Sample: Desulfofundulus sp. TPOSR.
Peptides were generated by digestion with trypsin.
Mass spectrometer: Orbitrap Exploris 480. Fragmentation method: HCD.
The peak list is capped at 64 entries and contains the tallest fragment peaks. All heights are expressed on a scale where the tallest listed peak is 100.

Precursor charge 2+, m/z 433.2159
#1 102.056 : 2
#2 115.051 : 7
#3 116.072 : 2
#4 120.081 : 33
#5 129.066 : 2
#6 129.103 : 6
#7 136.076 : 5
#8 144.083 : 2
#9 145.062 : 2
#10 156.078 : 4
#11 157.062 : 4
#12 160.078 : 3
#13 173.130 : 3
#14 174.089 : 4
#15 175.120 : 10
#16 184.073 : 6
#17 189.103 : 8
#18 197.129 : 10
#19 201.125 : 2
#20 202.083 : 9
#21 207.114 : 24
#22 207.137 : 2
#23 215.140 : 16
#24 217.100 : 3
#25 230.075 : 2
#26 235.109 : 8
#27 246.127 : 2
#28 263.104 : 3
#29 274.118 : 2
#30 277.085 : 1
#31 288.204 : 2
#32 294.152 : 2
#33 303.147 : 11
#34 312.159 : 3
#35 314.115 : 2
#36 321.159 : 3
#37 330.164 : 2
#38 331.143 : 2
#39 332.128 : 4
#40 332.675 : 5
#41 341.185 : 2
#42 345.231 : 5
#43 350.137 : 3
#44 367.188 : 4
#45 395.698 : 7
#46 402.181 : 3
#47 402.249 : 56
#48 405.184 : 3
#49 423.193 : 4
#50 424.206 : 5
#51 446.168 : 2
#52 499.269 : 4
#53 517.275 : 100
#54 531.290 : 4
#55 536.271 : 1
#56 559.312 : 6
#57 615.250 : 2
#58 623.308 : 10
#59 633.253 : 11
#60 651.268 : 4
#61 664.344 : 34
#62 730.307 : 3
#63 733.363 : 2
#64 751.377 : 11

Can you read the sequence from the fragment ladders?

The 2+ precursor ion, m/z 433.2159, has neutral mass 864.417 Da.

The y ladder begins at 19.018 (water plus a proton) and is read from the C-terminus:
y1 175.120: +156.102 = R
y2 288.204: +113.084 = L/I
y 402.249: +114.045 = a gap consistent with N, or G + G
y 517.275: +115.026 = D
y 664.344: +147.069 = F
y 751.377: +87.033 = S
Beyond the last y ion, up to the whole peptide (MH+): 114.05 = a gap consistent with N, or G + G

We read the b series from the N-terminus, starting from a proton (1.007):
b 115.051: +114.044 = a gap consistent with N, or G + G
b 202.083: +87.032 = S

Together the steps give [114.044]SFD[114.045]LR, with each open stretch written as its mass. L is written for L/I.

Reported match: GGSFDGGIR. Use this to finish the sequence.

The gap of 114.044 is GG, calculated 114.043.
The gap of 114.045 is GG, calculated 114.043.
Whole peptide: calculated 864.409 Da, measured 864.417.

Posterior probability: 99%
Fragment matches:
* 517.275 = y5+
* 402.249 = y4+
* 664.344 = y6+
* 120.081 = F immonium
* 207.114 = int(SF-CO)
* 751.377 = y7+
* 175.120 = y1+
* 202.083 = b3+
* 235.109 = int(SF)
* 395.698 = y8-H2O++
* 115.051 = b2+
* 184.073 = b3-H2O+
* 332.675 = y6++
* 424.206 = parent-H2O++
* 367.188 = y7-H2O++
* 332.128 = int(SFD-H2O)
* 174.089 = a3+
* 499.269 = y5-H2O+
* 263.104 = int(FD)
* 217.100 = int(SF-H2O)
* 350.137 = int(SFD)
* 733.363 = y7-H2O+
* 331.143 = b4-H2O+
* 446.168 = b5-H2O+
* 288.204 = y2+
* 145.062 = int(GS)